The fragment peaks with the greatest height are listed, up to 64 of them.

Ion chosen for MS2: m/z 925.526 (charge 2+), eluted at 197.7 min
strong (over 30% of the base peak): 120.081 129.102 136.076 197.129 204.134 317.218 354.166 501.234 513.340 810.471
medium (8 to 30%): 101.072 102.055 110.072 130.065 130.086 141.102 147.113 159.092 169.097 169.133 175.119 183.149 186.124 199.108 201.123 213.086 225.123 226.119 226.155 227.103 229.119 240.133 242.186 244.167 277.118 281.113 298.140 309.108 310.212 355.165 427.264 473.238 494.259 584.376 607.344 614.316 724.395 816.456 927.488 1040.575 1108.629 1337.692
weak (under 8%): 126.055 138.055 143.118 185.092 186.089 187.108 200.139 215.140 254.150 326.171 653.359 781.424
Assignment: [Gln->pyro-Glu]-QIEFLKGQLPEAPVIGK
Chance of being right: 99%
PTMs: cyclisation to pyroglutamate on the N-terminus; Bonds covered: 12 of 16; Taxon: Homo sapiens; Observed mass: 1849.037 Da
Fragment ions:
mz,ion
120.081,F immonium
129.102,y1-H2O
354.166,b3
197.129,a2
513.340,y5
810.471,y8
501.234,b4
204.134,y2
317.218,y3
298.140,int(PEA)
227.103,int(PE)
147.113,y1
225.123,b2
130.086,y1-NH3
1108.629,y11
1040.575,b9
427.264,int(LKGQ)
102.055,E immonium
169.097,int(AP)
473.238,a4
584.376,y6
101.072,Q immonium
927.488,b8
141.102,int(AP-CO)
310.212,int(PVI)
186.124,y2-H2O
607.344,int(PEAPVI)
199.108,int(PE-CO)
494.259,int(PEAPV)
724.395,b6-H2O
277.118,int(EF)
614.316,b5
242.186,int(LK)
186.089,int(GQ)
326.171,a3
187.108,y2-NH3
781.424,b7-H2O

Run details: Organism(s): Homo sapiens. Sample conditions: material: peripheral blood mononuclear cells; treatment: untreated control; extract: nuclear proteins; method: Q Exactive LC-MS/MS. Peptides were produced with trypsin as the protease. Fragmentation technique: HCD.